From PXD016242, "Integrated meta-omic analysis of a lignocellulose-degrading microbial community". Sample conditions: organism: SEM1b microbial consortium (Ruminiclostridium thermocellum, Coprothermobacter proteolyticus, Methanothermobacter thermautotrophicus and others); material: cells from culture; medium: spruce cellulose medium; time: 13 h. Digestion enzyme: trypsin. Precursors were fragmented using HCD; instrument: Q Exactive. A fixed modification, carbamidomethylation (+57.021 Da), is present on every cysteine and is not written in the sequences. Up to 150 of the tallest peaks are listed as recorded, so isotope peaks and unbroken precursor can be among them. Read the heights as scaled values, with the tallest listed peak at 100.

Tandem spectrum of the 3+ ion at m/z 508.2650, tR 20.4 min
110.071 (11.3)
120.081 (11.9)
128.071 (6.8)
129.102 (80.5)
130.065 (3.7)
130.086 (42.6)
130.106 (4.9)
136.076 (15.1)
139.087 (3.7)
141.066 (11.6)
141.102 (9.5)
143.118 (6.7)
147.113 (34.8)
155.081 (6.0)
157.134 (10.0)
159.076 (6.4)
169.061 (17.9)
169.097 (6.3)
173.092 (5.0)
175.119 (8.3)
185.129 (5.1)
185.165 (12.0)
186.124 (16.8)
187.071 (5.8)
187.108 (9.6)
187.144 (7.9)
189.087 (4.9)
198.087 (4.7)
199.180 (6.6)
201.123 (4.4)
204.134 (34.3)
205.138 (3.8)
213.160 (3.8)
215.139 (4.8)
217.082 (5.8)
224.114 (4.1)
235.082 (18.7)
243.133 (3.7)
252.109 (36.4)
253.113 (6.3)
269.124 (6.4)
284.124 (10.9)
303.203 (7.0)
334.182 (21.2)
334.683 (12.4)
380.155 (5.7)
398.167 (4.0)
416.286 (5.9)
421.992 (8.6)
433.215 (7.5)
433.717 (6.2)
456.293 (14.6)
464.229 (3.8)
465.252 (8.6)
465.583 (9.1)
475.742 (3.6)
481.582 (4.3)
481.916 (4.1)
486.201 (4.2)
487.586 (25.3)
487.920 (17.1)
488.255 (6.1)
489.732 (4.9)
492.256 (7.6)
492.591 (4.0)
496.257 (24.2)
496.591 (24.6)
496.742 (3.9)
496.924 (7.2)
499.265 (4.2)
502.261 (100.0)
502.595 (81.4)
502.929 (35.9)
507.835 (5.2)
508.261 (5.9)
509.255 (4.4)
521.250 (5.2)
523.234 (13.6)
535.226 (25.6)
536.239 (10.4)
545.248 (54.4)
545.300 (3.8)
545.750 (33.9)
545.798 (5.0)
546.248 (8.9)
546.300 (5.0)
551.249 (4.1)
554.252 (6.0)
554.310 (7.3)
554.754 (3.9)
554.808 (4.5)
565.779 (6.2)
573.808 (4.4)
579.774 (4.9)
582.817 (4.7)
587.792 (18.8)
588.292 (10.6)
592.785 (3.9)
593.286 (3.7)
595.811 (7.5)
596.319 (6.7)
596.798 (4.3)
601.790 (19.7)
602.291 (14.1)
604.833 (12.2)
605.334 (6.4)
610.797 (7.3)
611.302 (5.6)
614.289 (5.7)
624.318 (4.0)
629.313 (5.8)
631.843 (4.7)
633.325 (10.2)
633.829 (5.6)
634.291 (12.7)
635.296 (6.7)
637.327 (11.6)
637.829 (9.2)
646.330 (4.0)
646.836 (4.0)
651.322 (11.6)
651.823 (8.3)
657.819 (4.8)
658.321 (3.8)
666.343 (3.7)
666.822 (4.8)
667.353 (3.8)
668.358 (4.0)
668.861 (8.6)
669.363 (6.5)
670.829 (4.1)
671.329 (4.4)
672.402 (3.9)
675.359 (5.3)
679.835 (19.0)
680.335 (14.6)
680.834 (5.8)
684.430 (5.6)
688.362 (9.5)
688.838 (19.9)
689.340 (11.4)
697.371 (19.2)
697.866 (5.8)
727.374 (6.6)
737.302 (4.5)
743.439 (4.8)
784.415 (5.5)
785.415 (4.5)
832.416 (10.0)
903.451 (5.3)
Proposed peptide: EGGATLKPSIDLVGK with a calcium ion in place of two protons (+37.947 Da) (unlocalised)
Confidence: 0.90
Protein: Alkyl hydroperoxide reductase C (Cthe_1965, A3DGV4)
Protein's organism: Acetivibrio thermocellus
Measured neutral mass: 1521.773 Da
Annotated peaks: 129.102 [y1-H2O], 130.086 [y1-NH3], 130.106 [y1-H2O isotope], 147.113 [y1], 159.076 [a2], 169.061 [b2-H2O], 186.124 [y2-H2O], 187.071 [b2], 187.108 [y2-NH3], 204.134 [y2], 205.138 [y2 isotope], 303.203 [y3], 398.167 [b5-H2O], 416.286 [y4], 465.252 [y14^3], 465.583 [y14^3 isotope], 502.261 [precursor-H2O^3], 502.595 [precursor-H2O^3 isotope], 502.929 [precursor-H2O^3 2nd isotope], 508.261 [precursor^3], 545.248 [b11-H2O^2], 545.300 [y10-H2O^2], 545.750 [b11-H2O^2 isotope], 545.798 [y10-NH3^2], 546.248 [b11-H2O^2 2nd isotope], 546.300 [y10-NH3^2 isotope], 551.249 [y5-H2O], 554.252 [b11^2], 554.310 [y10^2], 554.754 [b11^2 isotope], 554.808 [y10^2 isotope], 601.790 [b12-H2O^2], 602.291 [b12-H2O^2 isotope], 604.833 [y11^2], 605.334 [y11^2 isotope], 610.797 [b12^2], 611.302 [b12^2 isotope], 631.843 [y12-NH3^2], 651.322 [b13-H2O^2], 651.823 [b13-H2O^2 isotope], 668.861 [y13^2], 669.363 [y13^2 isotope], 679.835 [b14-H2O^2], 680.335 [b14-H2O^2 isotope], 680.834 [b14-H2O^2 2nd isotope], 688.362 [y14-H2O^2], 688.838 [b14^2], 689.340 [b14^2 isotope], 697.371 [y14^2], 697.866 [y14^2 isotope]